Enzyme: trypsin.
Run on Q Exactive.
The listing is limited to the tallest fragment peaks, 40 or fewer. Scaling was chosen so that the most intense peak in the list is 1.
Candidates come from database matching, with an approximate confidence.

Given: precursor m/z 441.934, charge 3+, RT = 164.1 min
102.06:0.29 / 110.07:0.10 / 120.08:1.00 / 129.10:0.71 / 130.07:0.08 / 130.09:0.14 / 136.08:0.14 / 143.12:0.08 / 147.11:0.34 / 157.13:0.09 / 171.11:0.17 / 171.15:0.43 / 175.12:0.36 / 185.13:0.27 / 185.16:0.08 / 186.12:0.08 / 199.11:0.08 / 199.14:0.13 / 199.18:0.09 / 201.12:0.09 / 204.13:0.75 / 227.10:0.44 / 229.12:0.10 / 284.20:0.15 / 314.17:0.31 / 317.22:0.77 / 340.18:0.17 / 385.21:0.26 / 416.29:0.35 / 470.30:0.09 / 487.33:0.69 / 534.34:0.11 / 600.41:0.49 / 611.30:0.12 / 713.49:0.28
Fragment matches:
m/z 102.06: imm(E)
m/z 129.10: y1-18
m/z 130.09: y1-17
m/z 143.12: int(AV-28)
m/z 147.11: y1
m/z 157.13: int(LA-28)
m/z 171.11: int(AV)
m/z 171.15: a2
m/z 185.13: int(LA)
m/z 186.12: y2-18
m/z 199.11: int(PE-28)
m/z 199.14: b2
m/z 204.13: y2
m/z 227.10: int(PE)
m/z 284.20: int(LAV)
m/z 314.17: b3
m/z 317.22: y3
m/z 340.18: int(PEI)
m/z 385.21: b4
m/z 416.29: y4
m/z 470.30: y9^2
m/z 487.33: y5
m/z 600.41: y6
m/z 611.30: b6
m/z 713.49: y7
Candidate: VVDAPEILAVIGK (very high)
PTMs: none; Chemical formula: C61H106N14O18; Monoisotopic mass: 1322.7810 Da; Bonds covered: 10 of 12; Observed mass: 1322.780 Da